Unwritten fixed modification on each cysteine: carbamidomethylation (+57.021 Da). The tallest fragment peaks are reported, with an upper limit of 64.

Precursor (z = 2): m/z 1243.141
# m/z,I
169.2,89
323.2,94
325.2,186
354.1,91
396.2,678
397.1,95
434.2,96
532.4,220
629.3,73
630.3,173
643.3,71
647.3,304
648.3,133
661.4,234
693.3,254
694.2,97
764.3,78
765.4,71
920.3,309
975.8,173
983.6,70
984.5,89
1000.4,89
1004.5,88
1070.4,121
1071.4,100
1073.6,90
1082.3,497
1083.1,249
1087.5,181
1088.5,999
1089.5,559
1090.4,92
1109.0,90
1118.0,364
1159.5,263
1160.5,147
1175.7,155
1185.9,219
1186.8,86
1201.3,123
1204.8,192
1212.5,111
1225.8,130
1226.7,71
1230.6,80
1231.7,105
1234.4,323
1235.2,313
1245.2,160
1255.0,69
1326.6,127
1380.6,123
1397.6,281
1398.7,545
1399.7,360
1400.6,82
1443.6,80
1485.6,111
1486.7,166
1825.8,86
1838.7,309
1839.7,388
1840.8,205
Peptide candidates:
1. DK[Label:13C(6)15N(2)]APVQPQQSPAAAPGGTDEK[Label:13C(6)15N(2)]PSGK[Label:13C(6)15N(2)] (very strong)
PTMs: a heavy SILAC label on K2, a heavy SILAC label on K21 and a heavy SILAC label on K25; Monoisotopic mass: 2484.2671 Da; Share of listed intensity explained: 68%; Bond coverage: 13 of 24; Source protein: 26S proteasome non-ATPase regulatory subunit 2 (PSMD2, Q13200); Position in protein: 7-31; Protein's organism: Homo sapiens; Neutral mass: 2484.267 Da; Order not shown by the fragments: P4-V5, P7-Q9, P11-A12, P15-D19, P22-K25
Annotation:
y4	396.2
y5	532.4
y6	661.4
y11	1088.5
y12	1159.5
y13	1230.6
y15	1398.7
y16	1485.6
y19	1838.7
y19^2	920.3
y20^2	984.5
y22^2	1082.3
y23^2	1118.0
y24^2	1185.9
b3	323.2
b6	647.3
b9	1000.4
b10	1087.5
b13	1326.6
b14	1397.6
y6-18	643.3
b6-18	629.3
b6-17	630.3
b9-17	983.6
b10-17	1070.4
b14-17 or y15-18	1380.6
precursor-18^2	1234.4
y4 M+1	397.1
b6 M+1	648.3
y11 M+1	1089.5
y12 M+1	1160.5
y15 M+1	1399.7
y19 M+1	1839.7

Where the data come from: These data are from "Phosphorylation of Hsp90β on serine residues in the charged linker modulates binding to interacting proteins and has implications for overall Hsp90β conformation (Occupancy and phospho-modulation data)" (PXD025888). Biological source: Homo sapiens. Tandem mass spectra were obtained on Orbitrap Fusion. MS2 resolution: low (0.5 m/z tolerance).